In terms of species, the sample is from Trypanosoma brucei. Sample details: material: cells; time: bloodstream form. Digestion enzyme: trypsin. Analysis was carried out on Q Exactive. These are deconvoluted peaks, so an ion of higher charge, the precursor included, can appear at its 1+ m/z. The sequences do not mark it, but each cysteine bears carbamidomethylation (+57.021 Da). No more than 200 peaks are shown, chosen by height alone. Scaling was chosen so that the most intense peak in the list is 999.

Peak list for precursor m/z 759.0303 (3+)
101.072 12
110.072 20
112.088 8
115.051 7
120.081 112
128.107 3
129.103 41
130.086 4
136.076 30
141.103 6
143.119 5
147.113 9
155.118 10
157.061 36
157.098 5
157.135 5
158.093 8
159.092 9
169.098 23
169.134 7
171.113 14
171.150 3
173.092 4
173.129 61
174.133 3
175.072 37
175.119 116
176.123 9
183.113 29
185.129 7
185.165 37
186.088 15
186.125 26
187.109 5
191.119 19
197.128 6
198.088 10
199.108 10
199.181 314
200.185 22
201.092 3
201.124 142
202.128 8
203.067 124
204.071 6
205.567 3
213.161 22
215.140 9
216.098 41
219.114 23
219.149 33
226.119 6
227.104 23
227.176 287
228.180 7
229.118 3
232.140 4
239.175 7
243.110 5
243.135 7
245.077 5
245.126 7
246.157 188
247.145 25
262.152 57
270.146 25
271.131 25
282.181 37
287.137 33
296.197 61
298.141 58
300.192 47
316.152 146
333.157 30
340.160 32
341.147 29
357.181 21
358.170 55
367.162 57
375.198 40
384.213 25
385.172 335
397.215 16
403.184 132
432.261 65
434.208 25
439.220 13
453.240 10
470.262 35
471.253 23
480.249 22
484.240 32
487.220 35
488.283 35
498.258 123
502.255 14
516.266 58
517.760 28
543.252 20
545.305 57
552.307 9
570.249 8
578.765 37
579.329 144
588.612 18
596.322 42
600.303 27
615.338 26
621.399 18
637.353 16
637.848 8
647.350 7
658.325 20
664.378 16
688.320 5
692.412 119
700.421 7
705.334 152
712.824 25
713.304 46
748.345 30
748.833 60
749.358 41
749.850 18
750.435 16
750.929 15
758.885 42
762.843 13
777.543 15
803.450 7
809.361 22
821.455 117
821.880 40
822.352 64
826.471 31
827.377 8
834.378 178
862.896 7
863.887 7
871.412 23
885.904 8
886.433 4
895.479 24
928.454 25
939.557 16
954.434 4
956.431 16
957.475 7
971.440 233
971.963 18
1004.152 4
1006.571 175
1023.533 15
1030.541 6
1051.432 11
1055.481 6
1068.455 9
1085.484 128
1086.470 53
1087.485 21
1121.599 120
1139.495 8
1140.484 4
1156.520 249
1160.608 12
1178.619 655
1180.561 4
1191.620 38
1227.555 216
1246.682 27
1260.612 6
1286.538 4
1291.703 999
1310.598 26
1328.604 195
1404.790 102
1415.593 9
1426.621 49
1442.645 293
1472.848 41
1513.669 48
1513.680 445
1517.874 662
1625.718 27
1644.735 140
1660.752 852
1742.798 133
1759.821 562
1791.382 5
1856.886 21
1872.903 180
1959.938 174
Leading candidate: SDLSLVFANTAANHECGLEAR (secure)
PTMs: only the fixed ones
Chemical formula: C95H151N29O34S
Monoisotopic mass: 2274.0699 Da
Explained intensity: 53%
Bonds covered: 19 of 20
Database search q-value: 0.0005
Source protein: Golgi/lysosome glycoprotein 1 (Tb08.26N11.310, Q581Z5)
Location: 131-151
Peaks accounted for: 175.12 = y1+, 246.16 = y2+, 375.20 = y3+, 488.28 = y4+, 545.31 = y5+, 705.33 = y6+, 834.38 = y7+, 971.44 = y8+, 1085.48 = y9+, 1156.52 = y10+, 578.77 = y10++, 1227.56 = y11+, 1328.60 = y12+, 1442.65 = y13+, 1513.68 = y14+, 1660.75 = y15+, 1759.82 = y16+, 1872.90 = y17+, 1959.94 = y18+, 203.07 = b2+, 316.15 = b3+, 403.18 = b4+, 516.27 = b5+, 615.34 = b6+, 158.09 = y1-NH3+, 358.17 = y3-NH3+, 471.25 = y4-NH3+, 1068.46 = y9-NH3+, 1139.50 = y10-NH3+, 570.25 = y10-NH3++, 1310.60 = y12-H2O+, 712.82 = y13-H2O++, 748.35 = y14-H2O++, 748.83 = y14-NH3++, 821.88 = y15-H2O++, 1742.80 = y16-NH3+, 871.41 = y16-H2O++, 971.96 = y18-NH3++, 298.14 = b3-H2O+, 385.17 = b4-H2O+, 498.26 = b5-H2O+, 175.07 = a2+, 143.12 = int(GL-CO), 171.11 = int(GL), 173.09 = int(TA), 173.13 = int(LS-CO), 183.11 = int(LS-H2O), 185.17 = int(LV-CO), 186.09 = int(AN), 191.12 = int(FA-CO), 198.09 = int(NT-H2O), 201.12 = int(LS), 213.16 = int(LV), 215.14 = int(LE-CO), 216.10 = int(NT), 219.11 = int(FA), 219.15 = int(VF-CO), 229.12 = int(DL), 243.14 = int(LE), 247.15 = int(VF), 282.18 = int(SLV-H2O), 287.14 = int(ANT), 300.19 = int(SLV), 333.16 = int(FAN), 110.07 = immonium H, 112.09 = immonium R-NH3, 120.08 = immonium F, 174.13 = int(LS-CO) 13C, 176.12 = y1+ 13C, 202.13 = int(LS) 13C, 204.07 = b2+ 13C